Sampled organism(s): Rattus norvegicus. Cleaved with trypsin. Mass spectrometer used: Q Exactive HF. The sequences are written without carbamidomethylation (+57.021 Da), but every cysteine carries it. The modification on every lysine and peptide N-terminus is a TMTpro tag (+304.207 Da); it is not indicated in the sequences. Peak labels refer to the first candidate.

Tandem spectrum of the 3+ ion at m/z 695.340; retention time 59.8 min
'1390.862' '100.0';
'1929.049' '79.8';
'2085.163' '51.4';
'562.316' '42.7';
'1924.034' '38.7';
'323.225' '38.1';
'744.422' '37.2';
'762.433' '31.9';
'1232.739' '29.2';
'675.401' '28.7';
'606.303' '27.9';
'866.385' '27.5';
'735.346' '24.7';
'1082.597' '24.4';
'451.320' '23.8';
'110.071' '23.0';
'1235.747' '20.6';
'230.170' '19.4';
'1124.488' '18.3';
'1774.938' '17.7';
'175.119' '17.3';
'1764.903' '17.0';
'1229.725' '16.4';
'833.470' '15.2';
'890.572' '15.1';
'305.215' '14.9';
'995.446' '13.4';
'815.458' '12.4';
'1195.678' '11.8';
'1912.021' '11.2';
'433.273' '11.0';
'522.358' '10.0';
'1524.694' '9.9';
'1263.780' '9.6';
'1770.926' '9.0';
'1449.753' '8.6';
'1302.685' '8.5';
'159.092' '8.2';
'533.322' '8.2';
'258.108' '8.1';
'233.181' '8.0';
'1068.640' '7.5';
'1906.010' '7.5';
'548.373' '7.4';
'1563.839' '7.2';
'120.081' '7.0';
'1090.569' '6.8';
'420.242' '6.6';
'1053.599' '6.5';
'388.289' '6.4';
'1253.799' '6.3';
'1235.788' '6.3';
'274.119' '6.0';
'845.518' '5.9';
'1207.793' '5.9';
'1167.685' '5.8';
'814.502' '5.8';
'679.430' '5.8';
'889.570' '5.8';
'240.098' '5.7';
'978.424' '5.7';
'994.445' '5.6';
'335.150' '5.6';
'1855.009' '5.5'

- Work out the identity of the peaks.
  175.119: y1
335.150: y2
606.303: y5
735.346: y6
866.385: y7
994.445: y8
433.273: b2
562.316: b3
675.401: b4
762.433: b5
833.470: b6
1090.569: b8
744.422: b5-H2O
815.458: b6-H2O
305.215: whole tag

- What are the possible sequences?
  GAELSAQEQMEGTLCR
Probability correct: 0.99
Other possibilities: none

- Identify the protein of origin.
  Spectrin beta chain, non-erythrocytic 2 (Sptbn2, Q9QWN8), residues 2212 to 2227.